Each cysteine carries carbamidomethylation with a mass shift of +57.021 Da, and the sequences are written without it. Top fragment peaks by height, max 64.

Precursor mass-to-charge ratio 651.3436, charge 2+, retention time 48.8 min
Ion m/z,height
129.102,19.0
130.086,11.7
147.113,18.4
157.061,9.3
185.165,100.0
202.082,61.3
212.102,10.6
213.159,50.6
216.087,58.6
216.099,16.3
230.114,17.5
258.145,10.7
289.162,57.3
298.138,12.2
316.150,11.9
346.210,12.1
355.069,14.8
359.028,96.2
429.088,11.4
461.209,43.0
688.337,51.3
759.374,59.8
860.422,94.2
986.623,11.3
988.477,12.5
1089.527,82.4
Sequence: LVTQTANIGDNR (low) or IVTQTANIGDNR (low)
Interpreted peaks (first sequence):
  185.165 a2
  212.102 int. TQ-H2O
  213.159 b2
  230.114 int. TQ
  289.162 y2
  461.209 y4
  688.337 y6
  759.374 y7
  860.422 y8
  988.477 y9
  1089.527 y10

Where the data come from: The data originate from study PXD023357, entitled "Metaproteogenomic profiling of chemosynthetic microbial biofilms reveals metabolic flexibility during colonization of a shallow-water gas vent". The sample: organism: microbial mat metagenome (Epsilon- and Gammaproteobacteria); material: filamentous microbial biofilm; setting: shallow-water marine gas vent, about 3 m depth; extract: total protein, Laemmli buffer and urea, in-gel trypsin digest; method: label-free nanoLC-MS/MS, C18, Q Exactive HF, data-dependent acquisition. Digested with trypsin.